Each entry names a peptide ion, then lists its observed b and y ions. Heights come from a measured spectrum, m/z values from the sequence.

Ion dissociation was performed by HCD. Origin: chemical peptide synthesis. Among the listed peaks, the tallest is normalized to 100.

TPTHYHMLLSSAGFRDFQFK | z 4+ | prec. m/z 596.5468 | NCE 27
147.1128 | 27 = y1; 199.1077 | 21 = b2;
294.1812 | 9 = y2; 369.1719 | 29 = b6++;
434.6922 | 22 = b7++; 491.2342 | 34 = b8++;
547.7762 | 25 = b9++; 558.2853 | 8 = y9++;
591.2922 | 29 = b10++; 595.3031 | 14 = y15+++;
601.8013 | 14 = y10++; 645.3173 | 71 = y11++;
649.6576 | 13 = y16+++; 695.3439 | 25 = y17+++;
701.8593 | 100 = y12++; 729.0264 | 44 = y18+++;
737.3365 | 19 = b6; 758.4014 | 79 = y13++;
761.3774 | 29 = y19+++; 823.9216 | 22 = y14++;
892.4510 | 7 = y15++; 1045.4993 | 6 = b18++

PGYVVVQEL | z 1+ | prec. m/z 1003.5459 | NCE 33
132.1019 | 3 = y1; 155.0815 | 15 = b2;
318.1448 | 84 = b3; 417.2133 | 100 = b4;
516.2817 | 62 = b5; 615.3501 | 14 = b6;
743.4086 | 4 = b7; 872.4512 | 2 = b8

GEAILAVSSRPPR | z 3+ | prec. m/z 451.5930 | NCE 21
175.1190 | 1 = y1; 187.0713 | 22 = b2;
258.1085 | 18 = b3; 306.6824 | 1 = y5++;
350.1985 | 2 = y6++; 369.2245 | 1 = y3;
371.1925 | 6 = b4; 399.7327 | 5 = y7++;
435.2512 | 26 = y8++; 484.2766 | 2 = b5;
491.7932 | 84 = y9++; 548.3353 | 40 = y10++;
555.3137 | 1 = b6; 583.8538 | 100 = y11++;
798.4581 | 1 = y7

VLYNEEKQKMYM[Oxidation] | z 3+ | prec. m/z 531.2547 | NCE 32
166.0532 | 79 = y1; 213.1598 | 29 = b2;
329.1166 | 36 = y2; 460.1570 | 4 = y3;
487.2277 | 5 = y7++; 588.2520 | 14 = y4;
608.7704 | 30 = y9++; 690.3021 | 100 = y10++;
716.3106 | 11 = y5; 746.8442 | 47 = y11++;
844.4056 | 21 = y6; 973.4482 | 17 = y7;
1102.4907 | 14 = y8; 1216.5337 | 9 = y9

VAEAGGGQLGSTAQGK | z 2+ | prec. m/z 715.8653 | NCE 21
147.1128 | 6 = y1; 171.1128 | 39 = b2;
204.1343 | 52 = y2; 300.1554 | 50 = b3;
332.1928 | 25 = y3; 371.1925 | 52 = b4;
403.2299 | 18 = y4; 428.2140 | 23 = b5;
473.7513 | 1 = y10++; 485.2354 | 15 = b6;
502.2620 | 1 = y11++; 504.2776 | 19 = y5;
530.7727 | 7 = y12++; 542.2569 | 11 = b7;
566.2913 | 43 = y13++; 591.3097 | 22 = y6;
630.8126 | 99 = y14++; 648.3311 | 100 = y7;
666.3311 | 35 = y15++; 670.3155 | 33 = b8;
761.4152 | 50 = y8; 783.3995 | 45 = b9;
840.4210 | 11 = b10; 889.4738 | 14 = y9;
927.4531 | 7 = b11; 946.4952 | 27 = y10;
1003.5167 | 39 = y11; 1028.5007 | 5 = b12;
1060.5382 | 83 = y12; 1099.5378 | 8 = b13;
1131.5753 | 38 = y13; 1227.5964 | 20 = b14;
1260.6179 | 10 = y14; 1284.6179 | 4 = b15;
1331.6550 | 1 = y15

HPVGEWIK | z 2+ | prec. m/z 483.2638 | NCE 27
147.1128 | 27 = y1; 235.1190 | 29 = b2;
260.1969 | 6 = y2; 334.1874 | 1 = b3;
353.6690 | 2 = b6++; 391.2088 | 1 = b4;
414.7343 | 75 = y7++; 446.2762 | 8 = y3;
520.2514 | 5 = b5; 632.3402 | 25 = y5;
706.3307 | 25 = b6; 731.4086 | 27 = y6;
819.4148 | 13 = b7; 828.4614 | 100 = y7

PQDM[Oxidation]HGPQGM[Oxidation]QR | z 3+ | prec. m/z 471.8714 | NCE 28
175.1190 | 17 = y1; 226.1186 | 44 = b2;
254.1208 | 4 = y4++; 303.1775 | 9 = y2;
313.1236 | 47 = b5++; 341.1456 | 47 = b3;
341.6343 | 47 = b6++; 366.6765 | 76 = y6++;
390.1607 | 2 = b7++; 395.1872 | 96 = y7++;
450.2129 | 39 = y3; 454.1900 | 13 = b8++;
463.7167 | 24 = y8++; 482.7007 | 3 = b9++;
488.1810 | 13 = b4; 507.2344 | 61 = y4;
537.2344 | 43 = y9++; 594.7479 | 100 = y10++;
625.2399 | 53 = b5; 635.2930 | 35 = y5;
658.7772 | 69 = y11++; 682.2614 | 21 = b6;
732.3458 | 47 = y6; 789.3672 | 52 = y7;
926.4261 | 4 = y8

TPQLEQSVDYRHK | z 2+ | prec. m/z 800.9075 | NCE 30
147.1128 | 9 = y1; 199.1077 | 10 = b2;
327.1663 | 16 = b3; 440.2504 | 31 = b4;
569.2930 | 25 = b5; 603.3362 | 100 = y4;
697.3515 | 9 = b6; 701.8573 | 49 = y11++;
718.3631 | 26 = y5; 750.3837 | 74 = y12++;
817.4315 | 12 = y6; 904.4636 | 44 = y7;
998.4789 | 30 = b9; 1032.5221 | 56 = y8;
1161.5647 | 75 = y9; 1274.6488 | 31 = y10;
1317.6433 | 10 = b11